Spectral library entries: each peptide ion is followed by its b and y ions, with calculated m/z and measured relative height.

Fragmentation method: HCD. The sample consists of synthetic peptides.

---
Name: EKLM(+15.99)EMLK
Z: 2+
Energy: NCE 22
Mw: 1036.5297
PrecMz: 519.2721
moz: [147.113, 258.145, 260.197, 371.229, 390.703, 391.237, 454.751, 518.264, 520.280, 647.307, 667.315, 778.347, 780.399, 891.431]
intensity: [36, 9, 12, 9, 1, 15, 43, 2, 96, 6, 28, 7, 100, 21]
assignment: ["y1+", "b2+", "y2+", "b3+", "y6++", "y3+", "y7++", "b4+", "y4+", "b5+", "y5+", "b6+", "y6+", "b7+"]

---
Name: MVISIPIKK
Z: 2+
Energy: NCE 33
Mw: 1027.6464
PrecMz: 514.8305
moz: [147.113, 231.116, 275.208, 344.200, 388.292, 399.776, 431.232, 449.310, 485.345, 598.429, 685.461, 798.545, 897.613]
intensity: [9, 72, 23, 6, 2, 12, 4, 4, 100, 13, 56, 91, 14]
assignment: ["y1+", "b2+", "y2+", "b3+", "y3+", "y7++", "b4+", "y8++", "y4+", "y5+", "y6+", "y7+", "y8+"]

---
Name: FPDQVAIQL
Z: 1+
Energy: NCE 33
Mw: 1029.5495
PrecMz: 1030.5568
moz: [245.128, 260.160, 360.155, 373.245, 488.214, 587.282, 658.320, 771.404, 883.488, 899.462]
intensity: [13, 12, 33, 3, 100, 65, 91, 28, 2, 10]
assignment: ["b2+", "y2+", "b3+", "y3+", "b4+", "b5+", "b6+", "b7+", "y8+", "b8+"]

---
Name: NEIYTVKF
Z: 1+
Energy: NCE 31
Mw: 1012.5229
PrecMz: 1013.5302
moz: [244.093, 294.181, 357.177, 393.250, 494.297, 520.240, 621.288, 657.361, 720.356, 770.445]
intensity: [81, 38, 100, 7, 13, 18, 17, 15, 4, 5]
assignment: ["b2+", "y2+", "b3+", "y3+", "y4+", "b4+", "b5+", "y5+", "b6+", "y6+"]

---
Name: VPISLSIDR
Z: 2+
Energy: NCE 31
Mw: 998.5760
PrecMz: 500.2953
moz: [175.119, 197.128, 310.213, 397.245, 403.230, 450.761, 490.262, 603.346, 690.378, 803.462, 900.515]
intensity: [13, 22, 3, 2, 2, 81, 18, 15, 100, 44, 15]
assignment: ["y1+", "b2+", "b3+", "b4+", "y3+", "y8++", "y4+", "y5+", "y6+", "y7+", "y8+"]

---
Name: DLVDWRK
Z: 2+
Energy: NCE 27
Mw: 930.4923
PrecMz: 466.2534
moz: [147.113, 229.118, 302.664, 303.214, 328.187, 352.198, 408.740, 443.214, 489.293, 604.320, 703.389, 785.394]
intensity: [3, 76, 3, 3, 7, 57, 31, 3, 72, 100, 98, 4]
assignment: ["y1+", "b2+", "y4++", "y2+", "b3+", "y5++", "y6++", "b4+", "y3+", "y4+", "y5+", "b6+"]

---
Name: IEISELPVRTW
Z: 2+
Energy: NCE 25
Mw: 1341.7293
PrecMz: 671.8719
moz: [205.097, 243.134, 306.145, 356.218, 443.250, 462.246, 550.809, 561.314, 572.293, 615.330, 658.367, 685.377, 771.451, 881.498, 900.494, 987.526, 1037.599, 1100.610, 1138.647, 1229.652]
intensity: [3, 52, 4, 12, 11, 7, 7, 2, 23, 2, 100, 14, 28, 1, 15, 49, 5, 36, 3, 4]
assignment: ["y1+", "b2+", "y2+", "b3+", "b4+", "y3+", "y9++", "y4+", "b5+", "y10++", "y5+", "b6+", "y6+", "b8+", "y7+", "y8+", "b9+", "y9+", "b10+", "y10+"]

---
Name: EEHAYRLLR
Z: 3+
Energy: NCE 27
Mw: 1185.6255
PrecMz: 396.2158
moz: [175.119, 259.092, 279.198, 288.203, 360.729, 393.680, 396.248, 401.287, 450.222, 464.777, 506.764, 529.299, 557.388, 786.353, 791.489, 899.437]
intensity: [21, 32, 3, 3, 27, 51, 100, 6, 8, 63, 2, 55, 13, 13, 1, 2]
assignment: ["y1+", "b2+", "y4++", "y2+", "y5++", "b6++", "y6++", "y3+", "b7++", "y7++", "b8++", "y8++", "y4+", "b6+", "y6+", "b7+"]

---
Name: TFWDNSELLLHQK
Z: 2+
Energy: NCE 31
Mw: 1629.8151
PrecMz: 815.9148
moz: [147.113, 249.123, 275.171, 412.230, 435.203, 484.282, 525.314, 541.304, 550.230, 598.817, 638.398, 691.857, 751.482, 765.391, 880.525, 967.557, 1081.600, 1196.627, 1382.706]
intensity: [19, 47, 29, 100, 13, 8, 48, 11, 8, 10, 43, 52, 32, 12, 34, 48, 58, 94, 80]
assignment: ["y1+", "b2+", "y2+", "y3+", "b3+", "y8++", "y4+", "y9++", "b4+", "y10++", "y5+", "y11++", "y6+", "y12++", "y7+", "y8+", "y9+", "y10+", "y11+"]

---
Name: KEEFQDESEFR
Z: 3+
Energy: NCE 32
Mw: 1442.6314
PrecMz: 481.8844
moz: [175.119, 258.145, 269.635, 322.187, 331.661, 387.187, 389.174, 451.230, 534.256, 538.262, 662.314, 667.305, 777.341, 782.332, 906.384]
intensity: [22, 11, 3, 64, 2, 25, 2, 29, 28, 100, 8, 31, 24, 42, 2]
assignment: ["y1+", "b2+", "y4++", "y2+", "b5++", "b3+", "b6++", "y3+", "b4+", "y4+", "b5+", "y5+", "b6+", "y6+", "b7+"]

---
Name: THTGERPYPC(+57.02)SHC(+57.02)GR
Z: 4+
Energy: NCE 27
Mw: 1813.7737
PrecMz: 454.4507
moz: [232.140, 239.114, 265.119, 308.635, 340.162, 341.667, 392.171, 430.526, 437.176, 471.725, 475.211, 492.547, 526.226, 529.230, 567.234, 571.916, 616.262, 738.317, 776.293, 873.345]
intensity: [2, 26, 5, 1, 2, 2, 14, 2, 11, 2, 1, 15, 100, 6, 4, 6, 6, 4, 2, 2]
assignment: ["y2+", "b2+", "y4++", "y5++", "b3+", "b6++", "y3+", "y10+++", "y7++", "b8++", "b12+++", "y12+++", "b5+", "y4+", "y9++", "y14+++", "y5+", "y12++", "y6+", "y7+"]

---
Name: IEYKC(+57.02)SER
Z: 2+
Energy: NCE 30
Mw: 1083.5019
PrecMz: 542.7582
moz: [175.119, 243.134, 340.163, 391.194, 406.197, 421.695, 486.216, 551.224, 679.319, 694.323, 842.383, 910.398, 971.425]
intensity: [25, 48, 12, 11, 5, 100, 30, 59, 37, 5, 88, 2, 21]
assignment: ["y1+", "b2+", "y5++", "y3+", "b3+", "y6++", "y7++", "y4+", "y5+", "b5+", "y6+", "b7+", "y7+"]

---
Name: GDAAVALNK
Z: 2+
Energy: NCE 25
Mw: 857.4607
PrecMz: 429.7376
moz: [147.113, 173.056, 244.093, 261.156, 272.676, 308.195, 315.130, 343.713, 374.240, 401.227, 414.198, 445.277, 485.235, 544.345, 615.382, 686.420]
intensity: [4, 27, 57, 20, 7, 2, 33, 11, 18, 1, 10, 78, 3, 100, 52, 32]
assignment: ["y1+", "b2+", "b3+", "y2+", "y5++", "y6++", "b4+", "y7++", "y3+", "y8++", "b5+", "y4+", "b6+", "y5+", "y6+", "y7+"]

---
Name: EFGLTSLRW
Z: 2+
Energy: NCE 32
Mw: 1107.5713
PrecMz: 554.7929
moz: [205.097, 277.118, 334.140, 361.198, 474.282, 561.314, 662.362, 775.446, 832.468, 979.536]
intensity: [4, 6, 8, 8, 10, 40, 100, 12, 68, 3]
assignment: ["y1+", "b2+", "b3+", "y2+", "y3+", "y4+", "y5+", "y6+", "y7+", "y8+"]